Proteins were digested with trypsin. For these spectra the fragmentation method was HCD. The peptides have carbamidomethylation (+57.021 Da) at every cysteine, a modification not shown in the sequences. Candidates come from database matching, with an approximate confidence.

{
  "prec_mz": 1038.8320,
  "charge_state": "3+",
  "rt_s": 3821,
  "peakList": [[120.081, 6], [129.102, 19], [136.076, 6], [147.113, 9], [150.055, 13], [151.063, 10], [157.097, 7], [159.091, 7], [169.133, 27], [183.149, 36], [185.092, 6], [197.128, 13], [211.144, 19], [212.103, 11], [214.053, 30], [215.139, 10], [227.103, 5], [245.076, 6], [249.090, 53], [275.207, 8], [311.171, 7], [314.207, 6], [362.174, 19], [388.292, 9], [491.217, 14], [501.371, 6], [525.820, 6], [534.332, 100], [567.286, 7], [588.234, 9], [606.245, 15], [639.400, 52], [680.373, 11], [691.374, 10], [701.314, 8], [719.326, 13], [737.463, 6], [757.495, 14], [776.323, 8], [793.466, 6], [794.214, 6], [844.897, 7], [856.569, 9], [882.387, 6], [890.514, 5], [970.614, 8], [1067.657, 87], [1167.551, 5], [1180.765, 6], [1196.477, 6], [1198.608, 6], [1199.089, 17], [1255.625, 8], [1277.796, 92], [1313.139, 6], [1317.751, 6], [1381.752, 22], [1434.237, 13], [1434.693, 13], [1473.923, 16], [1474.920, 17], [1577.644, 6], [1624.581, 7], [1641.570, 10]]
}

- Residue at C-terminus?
  Lysine (K).

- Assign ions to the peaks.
    147.113 y1
  275.207 y2
  388.292 y3
  501.371 y4
  757.495 y7
  856.569 y8
  970.614 y9
  1067.657 y10
  534.332 y10^2
  1277.796 y12
  639.400 y12^2
  1473.923 y14
  737.463 y14^2
  249.090 b2
  362.174 b3
  491.217 b4
  606.245 b5
  719.326 b6
  1641.570 b14
  129.102 y1-H2O
  525.820 y10-NH3^2
  793.466 y15-NH3^2
  185.092 b2-CH4SO
  588.234 b5-H2O
  701.314 b6-H2O
  169.133 internal-PV-CO
  183.149 internal-PL-CO
  197.128 internal-PV
  211.144 internal-PL
  212.103 internal-PN
  227.103 internal-EP
  245.076 internal-ED
  311.171 internal-PNV
  567.286 internal-PNVNAA
  1474.920 y14+i

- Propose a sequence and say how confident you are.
  TM[+15.9949]LEDLGM[+15.9949]DEDDDEPVPLPNVNAAILKK 99%

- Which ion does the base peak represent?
  That's y10^2 at m/z 534.332, in other words the last 10 residues (PNVNAAILKK), charge 2+.

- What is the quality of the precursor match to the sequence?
  Theory gives m/z 1038.8334; the error is then -1.4 ppm.